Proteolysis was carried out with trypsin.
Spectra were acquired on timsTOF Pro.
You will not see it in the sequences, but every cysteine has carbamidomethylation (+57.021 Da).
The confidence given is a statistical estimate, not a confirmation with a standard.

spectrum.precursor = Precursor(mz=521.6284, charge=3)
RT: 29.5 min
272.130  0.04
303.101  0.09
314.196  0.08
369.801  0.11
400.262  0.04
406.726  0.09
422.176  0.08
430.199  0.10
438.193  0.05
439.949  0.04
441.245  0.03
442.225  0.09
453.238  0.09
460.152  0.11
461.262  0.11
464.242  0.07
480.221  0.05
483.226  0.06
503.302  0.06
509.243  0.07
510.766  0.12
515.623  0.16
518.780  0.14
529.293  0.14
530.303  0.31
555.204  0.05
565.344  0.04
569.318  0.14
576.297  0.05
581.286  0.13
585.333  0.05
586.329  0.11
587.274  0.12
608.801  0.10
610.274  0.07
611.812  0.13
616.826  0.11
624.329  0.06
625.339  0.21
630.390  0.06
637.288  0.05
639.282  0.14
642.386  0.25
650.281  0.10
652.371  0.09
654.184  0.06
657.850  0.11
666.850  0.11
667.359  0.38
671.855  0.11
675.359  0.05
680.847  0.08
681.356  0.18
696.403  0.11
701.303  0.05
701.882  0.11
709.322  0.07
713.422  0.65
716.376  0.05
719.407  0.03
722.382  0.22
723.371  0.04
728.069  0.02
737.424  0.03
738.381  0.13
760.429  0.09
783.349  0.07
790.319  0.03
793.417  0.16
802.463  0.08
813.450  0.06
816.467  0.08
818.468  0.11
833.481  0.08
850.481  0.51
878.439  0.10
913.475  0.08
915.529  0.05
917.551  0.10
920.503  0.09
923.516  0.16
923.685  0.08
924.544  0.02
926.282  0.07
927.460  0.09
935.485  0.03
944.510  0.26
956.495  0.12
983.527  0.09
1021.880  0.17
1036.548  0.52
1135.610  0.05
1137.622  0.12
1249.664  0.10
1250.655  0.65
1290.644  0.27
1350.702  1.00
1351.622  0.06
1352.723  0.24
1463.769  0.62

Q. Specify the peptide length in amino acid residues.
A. Residue count: 15.

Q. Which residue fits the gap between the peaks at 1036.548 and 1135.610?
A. Measured gap 99.062 versus residue mass 99.068: a match to valine (V).

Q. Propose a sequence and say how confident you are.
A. VLTGGVDAHALERPK
Confidence: 0.99

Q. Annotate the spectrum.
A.
400.262  y3
461.262  y8++
515.623  parent-H2O+++
518.780  y9++
624.329  b7-H2O
642.386  y5
666.850  y13-H2O++
696.403  y6-NH3
713.422  y6
850.481  y7
1036.548  y9
1135.610  y10
1249.664  y12
1350.702  y13
1463.769  y14

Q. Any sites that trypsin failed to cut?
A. None were missed.